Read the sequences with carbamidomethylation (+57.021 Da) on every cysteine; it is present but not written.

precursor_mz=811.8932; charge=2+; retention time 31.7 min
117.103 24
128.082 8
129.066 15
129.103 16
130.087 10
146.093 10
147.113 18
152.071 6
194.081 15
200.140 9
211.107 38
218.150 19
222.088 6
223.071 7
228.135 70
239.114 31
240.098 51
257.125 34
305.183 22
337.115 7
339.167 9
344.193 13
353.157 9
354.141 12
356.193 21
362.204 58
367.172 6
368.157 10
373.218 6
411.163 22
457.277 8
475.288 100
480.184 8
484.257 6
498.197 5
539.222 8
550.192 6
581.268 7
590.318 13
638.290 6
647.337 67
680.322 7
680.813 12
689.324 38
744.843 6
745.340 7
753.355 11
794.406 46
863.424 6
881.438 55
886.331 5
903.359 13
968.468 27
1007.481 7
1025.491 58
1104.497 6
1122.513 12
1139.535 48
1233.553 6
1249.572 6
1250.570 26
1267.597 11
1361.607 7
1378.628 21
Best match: VQQQNGSSFGDLGSAK
Confidence: 99%
Alternatives: nothing close
Formula: C67H107N21O26
Protein's organism: Homo sapiens
Neutral mass: 1621.772 Da
Residues the ladder does not order: V1-Q2
Assignments: 129.10 [y1-H2O+] | 130.09 [y1-NH3+] | 147.11 [y1+] | 200.14 [a2+] | 211.11 [b2-NH3+] | 218.15 [y2+] | 228.14 [b2+] | 257.13 [internal-QQ] | 305.18 [y3+] | 339.17 [b3-NH3+] | 344.19 [y4-H2O+] | 356.19 [b3+] | 362.20 [y4+] | 457.28 [y5-H2O+] | 475.29 [y5+] | 484.26 [b4+] | 581.27 [b5-NH3+] | 590.32 [y6+] | 638.29 [b6-NH3+] | 647.34 [y7+] | 689.32 [y14-H2O++] | 753.36 [y15-H2O++] | 794.41 [y8+] | 863.42 [y9-H2O+] | 881.44 [y9+] | 968.47 [y10+] | 1007.48 [y11-H2O+] | 1025.49 [y11+] | 1122.51 [y12-NH3+] | 1139.54 [y12+] | 1250.57 [y13-NH3+] | 1267.60 [y13+] | 1378.63 [y14-NH3+]

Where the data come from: The origin of the sample is Homo sapiens. Fragmentation method: HCD.